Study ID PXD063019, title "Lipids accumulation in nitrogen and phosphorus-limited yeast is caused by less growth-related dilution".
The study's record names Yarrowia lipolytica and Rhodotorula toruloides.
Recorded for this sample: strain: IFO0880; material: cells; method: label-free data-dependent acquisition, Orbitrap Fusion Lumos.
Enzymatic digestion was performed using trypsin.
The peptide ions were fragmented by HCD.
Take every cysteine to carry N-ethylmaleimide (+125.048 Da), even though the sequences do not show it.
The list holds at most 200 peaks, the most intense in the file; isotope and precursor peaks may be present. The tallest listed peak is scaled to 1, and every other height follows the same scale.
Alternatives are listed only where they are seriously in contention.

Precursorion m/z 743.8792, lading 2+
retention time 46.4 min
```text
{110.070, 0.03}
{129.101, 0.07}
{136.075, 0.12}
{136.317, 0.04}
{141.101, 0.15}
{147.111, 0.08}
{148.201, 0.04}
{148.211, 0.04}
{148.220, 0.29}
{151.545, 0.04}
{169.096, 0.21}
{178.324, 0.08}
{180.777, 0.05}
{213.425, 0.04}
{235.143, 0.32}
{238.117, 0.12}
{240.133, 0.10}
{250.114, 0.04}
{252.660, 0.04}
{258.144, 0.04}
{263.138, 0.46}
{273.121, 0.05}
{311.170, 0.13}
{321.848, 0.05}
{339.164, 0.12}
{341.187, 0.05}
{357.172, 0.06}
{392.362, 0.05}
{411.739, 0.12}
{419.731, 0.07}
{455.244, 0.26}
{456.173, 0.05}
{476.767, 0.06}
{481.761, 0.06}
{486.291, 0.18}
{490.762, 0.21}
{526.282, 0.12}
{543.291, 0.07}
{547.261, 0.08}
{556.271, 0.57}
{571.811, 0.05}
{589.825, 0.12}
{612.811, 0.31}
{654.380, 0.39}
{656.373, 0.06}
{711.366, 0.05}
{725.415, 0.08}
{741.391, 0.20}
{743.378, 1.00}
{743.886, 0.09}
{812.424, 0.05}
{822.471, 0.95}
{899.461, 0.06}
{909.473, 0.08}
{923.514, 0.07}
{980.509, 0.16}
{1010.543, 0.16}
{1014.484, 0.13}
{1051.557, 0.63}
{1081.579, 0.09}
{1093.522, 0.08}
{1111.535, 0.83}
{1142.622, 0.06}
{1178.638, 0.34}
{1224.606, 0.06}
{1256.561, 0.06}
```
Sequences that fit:
1) YVLPDGADISTAHK 99%
Calculated mass: 1485.7464 Da
Precursor error: -1.7 ppm
Matched intensity: 31%
Fragment annotation: H immonium = 110.07, y1-H2O = 129.10, Y immonium = 136.08, y1 = 147.11, a2 = 235.14, b2 = 263.14, PDGAD internal = 456.17, y5 = 543.29, y11-H2O²⁺ = 547.26, y11²⁺ = 556.27, y12²⁺ = 612.81, y6 = 656.37, y9 = 899.46, y10 = 1014.48, y11-H2O = 1093.52, y11 = 1111.54, y12 = 1224.61